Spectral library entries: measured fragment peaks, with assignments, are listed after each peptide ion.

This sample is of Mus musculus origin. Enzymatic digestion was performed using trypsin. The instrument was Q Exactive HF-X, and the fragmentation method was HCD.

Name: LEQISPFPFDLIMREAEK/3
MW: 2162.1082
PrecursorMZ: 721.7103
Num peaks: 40
157.097 78 internal SP-CO
185.092 129 internal SP
196.145 71
197.129 129
214.155 173 internal QI-CO
215.139 433 a2
217.134 316 internal PF-CO
240.098 124 internal EQ-H2O
242.150 83 internal QI
243.134 343 b2
245.129 145 internal PF
258.109 120 internal EQ
311.172 70
312.155 60
329.182 65 y3-H2O
332.161 94 internal SPF
347.193 58 y3
360.156 113 internal PFD
371.193 510 b3
632.339 63 y5
634.998 122
674.851 999 y11 2+
748.385 288 y12 2+
763.379 144 y6
796.912 580 y13 2+
831.422 75 y14-H2O 2+
840.428 648 y14 2+
876.460 136 y7
896.972 117 y15 2+
952.002 60 y16-H2O 2+
952.495 179 y16-NH3 2+
961.010 69 y16 2+
989.545 190 y8
1104.572 127 y9
1202.586 74
1220.604 70
1251.640 118 y10
1348.696 658 y11
1495.766 95 y12
1592.812 97 y13
Reliability: very strong

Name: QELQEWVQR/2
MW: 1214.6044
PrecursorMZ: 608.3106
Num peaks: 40
84.045 82 E-H2O immonium
84.081 54
86.097 331 L/I immonium
101.071 206 a1
104.053 117
120.081 56
129.102 108
147.113 126
149.075 61
169.133 392
216.097 58
217.137 626
217.386 70
230.113 78 a2
240.098 82 b2-H2O
241.081 51 b2-NH3
245.131 135
258.109 167 b2
260.106 141
260.196 104
282.181 91
373.191 86
411.149 66
428.287 999
477.766 507
510.216 63
527.355 91
588.326 73 y4
599.301 97 precursor-H2O 2+
614.389 160
694.362 62
695.346 51
715.435 305
717.369 63 y5
793.423 92
815.474 133
844.478 332
845.423 56 y6
955.508 117
972.533 243
Reliability: very strong

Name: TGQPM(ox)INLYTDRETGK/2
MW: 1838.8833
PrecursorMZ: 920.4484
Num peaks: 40
129.103 66 y1-H2O
159.076 66 b2
176.103 112
181.097 56
204.136 107 y2
245.095 267 internal PM(ox)
287.136 193 b3
302.842 96
305.181 102 y3
358.179 168 internal PM(ox)I
409.270 65
472.226 68 internal PM(ox)IN
531.221 64 b5
590.322 203 y5
644.310 97 b6
696.675 66
705.353 68 y6
736.862 57
737.372 68
745.386 636 y13-CH4SO 2+
768.384 69 y13-H2O 2+
768.870 86 y13-NH3 2+
777.385 999 y13 2+
800.909 85
806.402 225 y7
832.901 156 y14-NH3 2+
871.433 78 b8
879.927 160
888.446 482 precursor-CH4SO 2+
911.945 115 precursor-NH3 2+
969.464 429 y8
1082.552 220 y9
1083.542 130
1196.594 510 y10
1309.662 190 y11
1489.765 396 y13-CH4SO
1490.749 166
1535.705 66 b13
1553.770 336 y13
1554.741 174
Reliability: very strong